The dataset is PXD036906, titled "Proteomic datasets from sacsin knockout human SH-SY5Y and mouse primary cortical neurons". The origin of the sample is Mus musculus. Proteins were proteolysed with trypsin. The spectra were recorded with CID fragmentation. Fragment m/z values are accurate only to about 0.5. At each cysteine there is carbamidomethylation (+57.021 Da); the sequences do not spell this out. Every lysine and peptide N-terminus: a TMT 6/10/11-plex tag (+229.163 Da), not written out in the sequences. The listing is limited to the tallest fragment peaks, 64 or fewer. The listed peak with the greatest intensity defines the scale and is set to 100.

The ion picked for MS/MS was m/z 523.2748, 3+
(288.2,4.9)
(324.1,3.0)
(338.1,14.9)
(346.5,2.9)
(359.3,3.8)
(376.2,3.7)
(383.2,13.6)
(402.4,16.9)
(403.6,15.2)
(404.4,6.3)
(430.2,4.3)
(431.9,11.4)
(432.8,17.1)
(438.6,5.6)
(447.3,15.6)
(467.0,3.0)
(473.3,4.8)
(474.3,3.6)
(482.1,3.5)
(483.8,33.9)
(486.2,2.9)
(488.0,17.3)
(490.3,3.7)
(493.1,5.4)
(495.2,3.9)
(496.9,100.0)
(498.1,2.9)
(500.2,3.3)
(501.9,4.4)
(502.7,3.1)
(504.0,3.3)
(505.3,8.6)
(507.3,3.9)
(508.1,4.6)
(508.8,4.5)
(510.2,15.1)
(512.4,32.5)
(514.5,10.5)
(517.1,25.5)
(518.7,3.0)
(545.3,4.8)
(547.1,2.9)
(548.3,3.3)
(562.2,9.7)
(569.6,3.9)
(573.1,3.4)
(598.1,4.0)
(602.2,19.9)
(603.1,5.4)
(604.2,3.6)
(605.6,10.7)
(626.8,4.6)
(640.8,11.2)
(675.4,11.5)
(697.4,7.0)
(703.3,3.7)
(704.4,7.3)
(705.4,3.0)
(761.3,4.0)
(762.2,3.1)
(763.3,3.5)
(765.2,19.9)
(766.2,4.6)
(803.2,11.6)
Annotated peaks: 288.2 [y2 +LR] | 359.3 [y3 +A] | 430.2 [y4 +A] | 545.3 [y5 +D] | 602.2 [y6 +G] | 765.2 [y7 +Y] | 383.2 [y7++] | 447.3 [y8++ +Q] | 505.3 [b3 +MGS] | 562.2 [b4 +G] | 675.4 [b5 +I] | 803.2 [b6 +Q] | 402.4 [b6++] | 483.8 [b7++ +Y] | 512.4 [b8++ +G] | 605.6 [b10++ +DA] | 640.8 [b11++ +A] | 603.1 [y6 M+1] | 766.2 [y7 M+1]
Candidate sequences:
* MGSGIQYGDAALR (confident, 99%)
Modifications: only the fixed ones | Molecular formula: C64[13C]4H111N18[15N]O21S | Calculated monoisotopic mass: 1566.8027 Da | Mass error: -0.1 ppm | Explained intensity: 40% | Cleavages seen: 9 of 12 | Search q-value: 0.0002 | Protein match: Ras-related protein Rab-4A (Rab4a, P56371) | Species: Mus musculus | Neutral mass: 1566.803 Da